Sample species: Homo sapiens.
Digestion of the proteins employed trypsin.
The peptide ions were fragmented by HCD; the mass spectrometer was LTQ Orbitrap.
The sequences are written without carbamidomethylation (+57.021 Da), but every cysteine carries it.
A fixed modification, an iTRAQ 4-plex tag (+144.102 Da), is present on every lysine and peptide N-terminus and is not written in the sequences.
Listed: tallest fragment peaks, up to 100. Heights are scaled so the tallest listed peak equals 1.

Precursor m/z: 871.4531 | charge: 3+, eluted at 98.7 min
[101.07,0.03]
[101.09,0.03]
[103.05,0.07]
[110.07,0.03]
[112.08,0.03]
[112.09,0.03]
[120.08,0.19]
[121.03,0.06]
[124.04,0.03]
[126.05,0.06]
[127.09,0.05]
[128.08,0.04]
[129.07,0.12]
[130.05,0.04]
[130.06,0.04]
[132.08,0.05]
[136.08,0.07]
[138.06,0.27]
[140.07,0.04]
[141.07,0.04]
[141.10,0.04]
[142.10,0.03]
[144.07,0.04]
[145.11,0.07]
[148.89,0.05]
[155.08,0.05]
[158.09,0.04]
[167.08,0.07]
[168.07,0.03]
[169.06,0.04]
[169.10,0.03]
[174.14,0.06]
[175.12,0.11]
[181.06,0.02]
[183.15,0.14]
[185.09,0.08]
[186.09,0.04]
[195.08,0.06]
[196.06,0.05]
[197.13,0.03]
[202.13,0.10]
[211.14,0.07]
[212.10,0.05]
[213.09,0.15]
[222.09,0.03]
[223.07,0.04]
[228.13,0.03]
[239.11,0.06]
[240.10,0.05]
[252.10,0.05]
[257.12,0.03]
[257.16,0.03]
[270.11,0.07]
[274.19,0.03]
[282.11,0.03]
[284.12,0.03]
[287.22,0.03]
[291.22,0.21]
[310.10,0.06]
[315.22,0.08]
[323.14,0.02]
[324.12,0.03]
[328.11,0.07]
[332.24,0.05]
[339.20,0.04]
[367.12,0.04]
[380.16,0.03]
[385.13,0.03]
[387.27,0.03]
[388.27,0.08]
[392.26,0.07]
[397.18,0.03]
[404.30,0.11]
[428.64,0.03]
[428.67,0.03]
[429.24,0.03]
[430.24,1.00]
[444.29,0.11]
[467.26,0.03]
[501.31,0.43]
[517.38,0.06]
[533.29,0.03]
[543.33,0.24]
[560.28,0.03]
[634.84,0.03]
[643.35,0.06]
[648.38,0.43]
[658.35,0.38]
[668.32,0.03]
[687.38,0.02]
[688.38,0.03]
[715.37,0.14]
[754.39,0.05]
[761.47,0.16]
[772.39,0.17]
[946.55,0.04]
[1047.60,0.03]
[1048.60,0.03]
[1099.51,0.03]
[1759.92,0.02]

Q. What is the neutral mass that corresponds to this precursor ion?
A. 2611.337 Da, which is the difference m/z − 1.00728 multiplied by 3.

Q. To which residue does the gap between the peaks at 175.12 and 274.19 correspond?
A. Here the gap is 99.07, a match for valine (V) with its residue mass of 99.07.

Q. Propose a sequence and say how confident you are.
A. GLDLN(+0.98)GGPDDPLQQTGQLFGGLVR - 0.99

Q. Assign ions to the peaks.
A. 430.24: b3, 501.31: y5, 648.38: y6, 658.35: b5, 543.33: b4, 120.08: immonium F, 772.39: b7, 761.47: y7, 213.09: int(PD), 183.15: int(PL-CO), 715.37: b6, 175.12: y1, 444.29: y4, 202.13: b1, 315.22: b2, 185.09: int(PD-CO), 145.11: cleaved tag, 270.11: int(GPD), 328.11: int(PDD), 211.14: int(PL), 643.35: y12-H2O^2, 174.14: a1, 212.10: int(GGP), 155.08: int(GP), 754.39: b7-H2O, 127.09: int(GP-CO), 186.09: int(GQ), 339.20: int(PLQ), 158.09: y1-NH3, 946.55: y9, 287.22: a2, 1099.51: b10, 257.16: y2-NH3, 274.19: y2, 112.09: immonium R-NH3, 387.27: y3, 257.12: int(QQ), 1048.60: y10 13C, 101.07: immonium Q, 467.26: int(PLQQ), 385.13: int(GPDD), 1047.60: y10, 228.13: int(GGL), 687.38: a6

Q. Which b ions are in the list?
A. b1, b2, b3, b4, b5, b6, b7 and b10.

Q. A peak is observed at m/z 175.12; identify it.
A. The ion at m/z 175.12 is y1, corresponding to the last residue (R), charge 1+.

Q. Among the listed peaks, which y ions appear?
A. y1, y2, y3, y4, y5, y6, y7, y9 and y10.